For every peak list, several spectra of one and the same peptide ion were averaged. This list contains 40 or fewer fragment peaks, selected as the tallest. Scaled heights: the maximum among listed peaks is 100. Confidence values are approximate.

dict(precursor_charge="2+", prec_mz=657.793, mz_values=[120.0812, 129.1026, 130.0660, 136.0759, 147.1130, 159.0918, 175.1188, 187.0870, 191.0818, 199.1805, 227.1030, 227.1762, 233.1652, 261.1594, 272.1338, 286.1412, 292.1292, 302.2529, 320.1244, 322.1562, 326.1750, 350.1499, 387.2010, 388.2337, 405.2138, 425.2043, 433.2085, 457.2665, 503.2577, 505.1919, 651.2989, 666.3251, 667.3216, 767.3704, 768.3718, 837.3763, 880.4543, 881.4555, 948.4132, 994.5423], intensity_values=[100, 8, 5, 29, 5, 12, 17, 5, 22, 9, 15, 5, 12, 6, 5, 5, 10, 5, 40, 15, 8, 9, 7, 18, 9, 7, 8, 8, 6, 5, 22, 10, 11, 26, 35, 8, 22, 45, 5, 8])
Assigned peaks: 147.1130 (y1) | 425.2043 (y3) | 651.2989 (y5) | 837.3763 (y6) | 350.1499 (b2) | 129.1026 (y1-H2O) | 948.4132 (y7-NH3) | 322.1562 (a2) | 136.0759 (imm Y) | 159.0918 (imm W)
Match: YWQWPEYDK, probability 99%
Modifications: none; Order not shown by the fragments: Y1-W2, P5-E6, Y7-D8

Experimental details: The sample comes from Escherichia coli. Acquired with HCD fragmentation.